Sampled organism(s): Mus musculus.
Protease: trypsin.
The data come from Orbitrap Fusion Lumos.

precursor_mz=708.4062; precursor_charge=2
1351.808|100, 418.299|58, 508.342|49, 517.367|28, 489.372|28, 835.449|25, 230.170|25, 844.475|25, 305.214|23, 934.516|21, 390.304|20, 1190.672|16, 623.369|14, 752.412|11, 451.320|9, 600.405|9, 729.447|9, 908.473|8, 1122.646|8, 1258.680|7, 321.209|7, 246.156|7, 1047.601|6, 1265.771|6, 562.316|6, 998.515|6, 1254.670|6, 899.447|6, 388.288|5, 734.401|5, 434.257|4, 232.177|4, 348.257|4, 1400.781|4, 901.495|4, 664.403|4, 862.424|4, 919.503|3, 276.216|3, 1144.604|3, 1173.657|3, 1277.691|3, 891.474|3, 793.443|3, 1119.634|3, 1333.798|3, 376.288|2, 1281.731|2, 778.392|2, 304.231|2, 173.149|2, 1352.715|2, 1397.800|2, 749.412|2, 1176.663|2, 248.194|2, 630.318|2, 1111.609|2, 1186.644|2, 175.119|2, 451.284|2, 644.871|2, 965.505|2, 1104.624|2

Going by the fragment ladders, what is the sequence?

Converting the precursor at m/z 708.4062 (2+) to neutral mass gives 1414.798 Da.

y fragments, read from the C-terminus, starting with one water and one proton (19.018):
y1 451.320: +432.302 = K(+304.21)
y2 508.342: +57.022 = G
y3 623.369: +115.027 = D
y4 752.412: +129.043 = E
y5 899.447: +147.035 = M(+15.99)
y6 998.515: +99.068 = V
Remainder from the last y ion to MH+: 417.29 = L/I with the terminal +304.21

Here is the b series, read from the N-terminus and starting from a proton (1.007):
b1 418.299: +417.292 = L/I with the terminal +304.21
b2 517.367: +99.068 = V
b3 664.403: +147.036 = M(+15.99)
b4 793.443: +129.040 = E
b5 908.473: +115.030 = D
Delta mass, final b ion to full peptide (MH+ minus water): 489.32 = a gap that could be G + K(+304.21)

The peptide [TMTpro]-LVM[Oxidation]EDGK[TMTpro] is the match, with a theoretical mass of 1414.799 Da. The masses do not tell L from I, so that choice is not read from the ladders.

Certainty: 0.99
What each peak is: 305.214 -> tag ion, 390.304 -> a1, 418.299 -> b1, 451.320 -> y1, 489.372 -> a2, 508.342 -> y2, 517.367 -> b2, 600.405 -> b3-CH4SO, 623.369 -> y3, 664.403 -> b3, 729.447 -> b4-CH4SO, 734.401 -> y4-H2O, 752.412 -> y4, 793.443 -> b4, 835.449 -> y5-CH4SO, 844.475 -> b5-CH4SO, 899.447 -> y5, 901.495 -> b6-CH4SO, 908.473 -> b5, 934.516 -> y6-CH4SO, 998.515 -> y6